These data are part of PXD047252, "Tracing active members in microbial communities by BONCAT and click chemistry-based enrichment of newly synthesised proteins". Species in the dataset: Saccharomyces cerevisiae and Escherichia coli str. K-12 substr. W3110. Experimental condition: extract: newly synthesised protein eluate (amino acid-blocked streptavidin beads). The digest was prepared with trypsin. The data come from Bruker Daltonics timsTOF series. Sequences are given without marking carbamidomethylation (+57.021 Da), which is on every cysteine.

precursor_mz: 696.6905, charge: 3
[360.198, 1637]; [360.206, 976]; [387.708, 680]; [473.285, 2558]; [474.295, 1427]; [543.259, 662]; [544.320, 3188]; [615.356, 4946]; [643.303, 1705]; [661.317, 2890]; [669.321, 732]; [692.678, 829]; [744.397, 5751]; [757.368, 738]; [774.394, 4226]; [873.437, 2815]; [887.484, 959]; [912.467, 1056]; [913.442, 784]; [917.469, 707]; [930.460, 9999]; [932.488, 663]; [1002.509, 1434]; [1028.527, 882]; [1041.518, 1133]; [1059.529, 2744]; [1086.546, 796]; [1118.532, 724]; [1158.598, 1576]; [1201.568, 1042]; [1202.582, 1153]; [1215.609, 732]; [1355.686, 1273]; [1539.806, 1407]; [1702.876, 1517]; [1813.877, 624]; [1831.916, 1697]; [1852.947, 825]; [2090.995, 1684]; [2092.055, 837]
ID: NKDTTTIIDGVGEEAAIQGR - 99%
Mods: none
Chemical formula: C86H146N26O34
Matched intensity: 74%
Source protein: Chaperonin GroEL (groEL, P0A6F7)
Protein positions: 326-345
Neutral mass: 2087.050 Da
Specificity: one end was not made by the enzyme
Annotation: 360.198 is y3; 473.285 is y4; 544.320 is y5; 615.356 is y6; 744.397 is y7; 873.437 is y8; 930.460 is y9; 1086.546 is y11; 1201.568 is y12; 661.317 is b6; 774.394 is b7; 387.708 is b7^2; 887.484 is b8; 1002.509 is b9; 1059.529 is b10; 1158.598 is b11; 1215.609 is b12; 912.467 is y9-18; 913.442 is y9-17; 643.303 is b6-18; 757.368 is b7-17; 1041.518 is b10-18